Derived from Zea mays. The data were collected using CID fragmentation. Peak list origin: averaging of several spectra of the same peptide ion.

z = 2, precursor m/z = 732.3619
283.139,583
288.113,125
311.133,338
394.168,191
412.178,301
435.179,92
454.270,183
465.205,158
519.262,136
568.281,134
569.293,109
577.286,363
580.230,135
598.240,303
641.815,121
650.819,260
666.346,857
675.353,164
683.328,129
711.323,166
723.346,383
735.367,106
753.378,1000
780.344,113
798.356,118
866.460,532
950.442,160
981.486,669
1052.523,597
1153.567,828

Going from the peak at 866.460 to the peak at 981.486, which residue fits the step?
For a gap of 115.026, the match is aspartate (D), with residue mass 115.027.

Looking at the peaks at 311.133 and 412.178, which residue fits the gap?
Gap: 101.045 | Match: threonine (T) | Residue mass: 101.048

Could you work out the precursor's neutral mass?
Applying (m/z − 1.00728) × 2 yields 1462.709 Da.

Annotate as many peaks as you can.
454.270 y4+; 569.293 y5+ +D; 666.346 y6+ +P; 753.378 y7+ +S; 866.460 y8+ +L; 981.486 y9+ +D; 1052.523 y10+ +A; 1153.567 y11+ +T; 577.286 y11++; 650.819 y12++ +F; 311.133 b2+ +YF; 412.178 b3+ +T; 598.240 b5+ +AD; 711.323 b6+ +L; 798.356 b7+ +S; 735.367 y7-H2O+; 568.281 y11-H2O++; 641.815 y12-H2O++; 394.168 b3-H2O+; 465.205 b4-H2O+; 580.230 b5-H2O+; 780.344 b7-H2O+; 283.139 a2+; 683.328 a6+; 723.346 precursor-H2O++; 288.113 int(TAD); 435.179 int(FTAD)

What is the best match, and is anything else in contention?
YFTADLSPDHIGK
Estimated confidence: 99%

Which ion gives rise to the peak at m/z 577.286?
The peak at m/z 577.286 is assigned to y11++, which represents the last 11 residues (TADLSPDHIGK), charge 2+.

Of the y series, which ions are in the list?
y4, y5, y6, y7, y8, y9, y10, y11 and y12.

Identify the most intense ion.
The signal at m/z 753.378 corresponds to y7+, namely the last 7 residues (SPDHIGK), charge 1+.